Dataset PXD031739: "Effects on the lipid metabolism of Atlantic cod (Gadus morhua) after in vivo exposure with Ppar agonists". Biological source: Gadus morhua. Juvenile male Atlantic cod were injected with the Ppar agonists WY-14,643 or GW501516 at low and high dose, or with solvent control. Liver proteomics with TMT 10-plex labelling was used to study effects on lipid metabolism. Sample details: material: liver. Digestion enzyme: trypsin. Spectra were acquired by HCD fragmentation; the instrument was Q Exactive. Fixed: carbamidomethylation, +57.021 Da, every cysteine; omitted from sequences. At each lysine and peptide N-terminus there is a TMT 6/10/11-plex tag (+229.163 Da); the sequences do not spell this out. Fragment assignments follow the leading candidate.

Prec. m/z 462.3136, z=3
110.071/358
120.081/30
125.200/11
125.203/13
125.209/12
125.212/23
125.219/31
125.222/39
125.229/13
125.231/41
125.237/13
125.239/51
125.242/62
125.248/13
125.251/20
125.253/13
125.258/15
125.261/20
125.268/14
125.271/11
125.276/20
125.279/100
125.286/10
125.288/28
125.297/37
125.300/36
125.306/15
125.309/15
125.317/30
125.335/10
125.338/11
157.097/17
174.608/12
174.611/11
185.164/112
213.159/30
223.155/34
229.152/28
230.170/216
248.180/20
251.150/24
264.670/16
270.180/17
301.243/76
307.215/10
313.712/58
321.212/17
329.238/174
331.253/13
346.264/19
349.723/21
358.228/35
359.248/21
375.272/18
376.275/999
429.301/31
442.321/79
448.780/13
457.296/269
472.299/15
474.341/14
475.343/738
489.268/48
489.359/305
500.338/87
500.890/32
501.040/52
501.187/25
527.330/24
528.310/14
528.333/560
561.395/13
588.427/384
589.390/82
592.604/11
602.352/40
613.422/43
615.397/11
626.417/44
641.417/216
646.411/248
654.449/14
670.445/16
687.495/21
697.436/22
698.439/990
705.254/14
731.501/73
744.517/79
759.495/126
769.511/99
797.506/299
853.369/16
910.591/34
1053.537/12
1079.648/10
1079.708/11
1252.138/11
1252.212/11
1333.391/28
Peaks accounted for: 376.275 y1, 475.343 y2, 588.427 y3, 687.495 y4, 744.517 y5, 429.301 y6^2, 329.238 b1, 457.296 b2, 528.333 b3, 641.417 b4, 698.439 b5, 797.506 b6, 910.591 b7, 359.248 y1-17, 301.243 a1, 500.338 a3, 613.422 a4, 670.445 a5, 769.511 a6, 157.097 internal GV, 185.164 internal VL-28, 213.159 internal VL, 270.180 internal LGV, 230.170 intact tag
Matches:
1) VQALGVLVK	very strong
PTMs: only the fixed ones | Formula: C59[13C]8H119N13[15N]2O15 | Theoretical neutral mass: 1383.9219 Da | Bond coverage: 8 of 8 | From protein: N-acetyltaurine hydrolase (pter, A0A8C5C8Q1) | Protein positions: 276-284 | Taxon: Gadus morhua | Neutral mass: 1383.919 Da | Residues the ladder does not order: none